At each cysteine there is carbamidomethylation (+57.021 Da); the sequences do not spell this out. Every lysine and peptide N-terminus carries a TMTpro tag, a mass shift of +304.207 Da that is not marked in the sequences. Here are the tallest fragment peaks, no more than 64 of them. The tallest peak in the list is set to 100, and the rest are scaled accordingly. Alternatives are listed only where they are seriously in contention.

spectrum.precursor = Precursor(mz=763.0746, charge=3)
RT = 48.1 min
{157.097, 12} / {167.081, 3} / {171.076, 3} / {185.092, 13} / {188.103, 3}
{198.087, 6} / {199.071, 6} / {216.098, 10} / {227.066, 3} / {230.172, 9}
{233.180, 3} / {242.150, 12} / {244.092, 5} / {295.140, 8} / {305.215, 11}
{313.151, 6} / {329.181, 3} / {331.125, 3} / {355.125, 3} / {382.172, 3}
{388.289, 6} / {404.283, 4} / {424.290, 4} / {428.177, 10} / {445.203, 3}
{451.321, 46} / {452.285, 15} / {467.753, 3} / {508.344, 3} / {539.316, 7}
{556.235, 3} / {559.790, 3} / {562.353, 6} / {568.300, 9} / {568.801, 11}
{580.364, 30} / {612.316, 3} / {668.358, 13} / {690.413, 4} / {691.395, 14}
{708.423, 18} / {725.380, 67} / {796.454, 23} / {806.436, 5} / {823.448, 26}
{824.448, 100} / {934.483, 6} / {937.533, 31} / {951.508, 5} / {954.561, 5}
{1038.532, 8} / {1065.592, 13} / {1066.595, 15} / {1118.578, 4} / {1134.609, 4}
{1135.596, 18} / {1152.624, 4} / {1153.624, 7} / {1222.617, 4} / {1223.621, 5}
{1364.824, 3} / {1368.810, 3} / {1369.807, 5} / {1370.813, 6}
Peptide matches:
1. FSEGVLQSPSQDQEK - 0.99
Molecular formula: C87[13C]14H161N21[15N]4O34; Monoisotopic mass: 2286.1989 Da; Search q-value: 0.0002; Measured neutral mass: 2286.202 Da
Fragment ions:
{157.097, 12} "int(GV)" / {167.081, 3} "int(SP-H2O)" / {171.076, 3} "?" / {185.092, 13} "int(SP)" / {188.103, 3} "int(QS-CO)"
{198.087, 6} "int(QS-H2O)" / {199.071, 6} "?" / {216.098, 10} "int(QS)" / {227.066, 3} "?" / {230.172, 9} "?"
{233.180, 3} "?" / {242.150, 12} "int(LQ)" / {244.092, 5} "int(QD)" / {295.140, 8} "int(QSP-H2O)" / {305.215, 11} "cleaved tag"
{313.151, 6} "int(QSP)" / {329.181, 3} "int(LQS)" / {331.125, 3} "int(SQD)" / {355.125, 3} "?" / {382.172, 3} "?"
{388.289, 6} "?" / {404.283, 4} "?" / {424.290, 4} "a1" / {428.177, 10} "int(PSQD)" / {445.203, 3} "?"
{451.321, 46} "y1" / {452.285, 15} "b1" / {467.753, 3} "?" / {508.344, 3} "?" / {539.316, 7} "b2"
{556.235, 3} "int(PSQDQ)" / {559.790, 3} "y7-NH3^2+" / {562.353, 6} "y2-H2O" / {568.300, 9} "y7^2+" / {568.801, 11} "y7^2+ isotope"
{580.364, 30} "y2" / {612.316, 3} "?" / {668.358, 13} "b3" / {690.413, 4} "y3-H2O" / {691.395, 14} "y3-NH3"
{708.423, 18} "y3" / {725.380, 67} "b4" / {796.454, 23} "a5" / {806.436, 5} "b5-H2O" / {823.448, 26} "y4"
{824.448, 100} "b5" / {934.483, 6} "y5-NH3" / {937.533, 31} "b6" / {951.508, 5} "y5" / {954.561, 5} "?"
{1038.532, 8} "y6" / {1065.592, 13} "b7" / {1066.595, 15} "b7 isotope" / {1118.578, 4} "?" / {1134.609, 4} "b8-H2O"
{1135.596, 18} "y7" / {1152.624, 4} "b8" / {1153.624, 7} "?" / {1222.617, 4} "y8" / {1223.621, 5} "y8 isotope"
{1364.824, 3} "?" / {1368.810, 3} "?" / {1369.807, 5} "?" / {1370.813, 6} "?"

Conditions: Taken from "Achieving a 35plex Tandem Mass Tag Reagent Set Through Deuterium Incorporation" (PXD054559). Biological source: Homo sapiens. Recorded for this sample: material: cells. enzyme=trypsin. Precursor fragmentation: HCD.